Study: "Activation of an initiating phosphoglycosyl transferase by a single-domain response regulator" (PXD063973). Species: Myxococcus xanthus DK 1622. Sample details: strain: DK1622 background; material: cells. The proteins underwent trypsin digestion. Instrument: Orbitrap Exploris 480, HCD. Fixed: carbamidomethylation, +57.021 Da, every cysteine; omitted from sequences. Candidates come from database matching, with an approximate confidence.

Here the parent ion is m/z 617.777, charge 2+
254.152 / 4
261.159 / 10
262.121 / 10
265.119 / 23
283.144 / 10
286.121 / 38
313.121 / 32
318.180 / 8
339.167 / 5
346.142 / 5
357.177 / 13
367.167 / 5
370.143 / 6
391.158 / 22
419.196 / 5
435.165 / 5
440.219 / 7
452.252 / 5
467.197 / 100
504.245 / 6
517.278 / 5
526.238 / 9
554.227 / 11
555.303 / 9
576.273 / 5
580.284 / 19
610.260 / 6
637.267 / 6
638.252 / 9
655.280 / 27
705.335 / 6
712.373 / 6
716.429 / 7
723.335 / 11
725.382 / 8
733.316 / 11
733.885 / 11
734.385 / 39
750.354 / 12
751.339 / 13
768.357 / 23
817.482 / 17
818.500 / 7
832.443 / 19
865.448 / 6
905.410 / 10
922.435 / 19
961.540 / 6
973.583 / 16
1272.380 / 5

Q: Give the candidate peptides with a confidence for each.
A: TYFNELPGMY
Match confidence: 0.99

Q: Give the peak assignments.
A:
ion	m/z
int(FN)	262.121
b2	265.119
int(PGM)	286.121
y2	313.121
int(NEL-H2O)	339.167
int(NEL)	357.177
y3	370.143
y4	467.197
int(FNEL)	504.245
b4	526.238
int(YFNE)	554.227
y5	580.284
b5-H2O	637.267
b5-NH3	638.252
b5	655.280
b6-H2O	750.354
b6-NH3	751.339
b6	768.357
b8-NH3	905.410
b8	922.435

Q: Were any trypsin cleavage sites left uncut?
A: Missed cleavages: none.

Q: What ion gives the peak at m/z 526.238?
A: That's b4 at m/z 526.238, in other words the first 4 residues (TYFN), charge 1+.

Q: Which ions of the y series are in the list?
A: y2, y3, y4 and y5.

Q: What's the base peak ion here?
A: m/z 467.197 is assigned as y4, that is, the last 4 residues (PGMY), charge 1+.